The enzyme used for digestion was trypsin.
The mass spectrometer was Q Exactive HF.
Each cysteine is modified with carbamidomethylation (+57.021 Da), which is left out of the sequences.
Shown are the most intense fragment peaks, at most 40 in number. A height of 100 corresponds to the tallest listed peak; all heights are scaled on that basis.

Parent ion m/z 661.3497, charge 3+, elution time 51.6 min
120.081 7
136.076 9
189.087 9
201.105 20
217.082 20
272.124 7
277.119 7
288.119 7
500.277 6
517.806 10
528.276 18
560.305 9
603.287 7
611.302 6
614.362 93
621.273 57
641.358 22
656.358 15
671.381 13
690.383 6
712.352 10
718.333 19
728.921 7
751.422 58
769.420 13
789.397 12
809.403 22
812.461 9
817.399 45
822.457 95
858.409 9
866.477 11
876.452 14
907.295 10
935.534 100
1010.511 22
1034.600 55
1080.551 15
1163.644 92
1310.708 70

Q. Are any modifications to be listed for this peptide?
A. Nope.

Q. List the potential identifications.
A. SEAAEALFEVLAHPQITR
Posterior probability: 99%
Next best: none close

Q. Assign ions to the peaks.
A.
y5: 614.36
y6: 751.42
y7: 822.46
y8: 935.53
y9: 1034.60
y9 2+: 517.81
y10: 1163.64
y11: 1310.71
y14 2+: 812.46
b2: 217.08
b3: 288.12
y4-NH3: 500.28
a2: 189.09
int(EAA): 272.12
int(FE): 277.12
imm F: 120.08

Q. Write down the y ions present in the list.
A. y5, y6, y7, y8, y9, y10, y11 and y14.

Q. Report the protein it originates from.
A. Signal recognition particle receptor subunit beta (PPAR00522_LOCUS19873, A0A7S0YQY2, Polytomella parva), residues 135 to 152.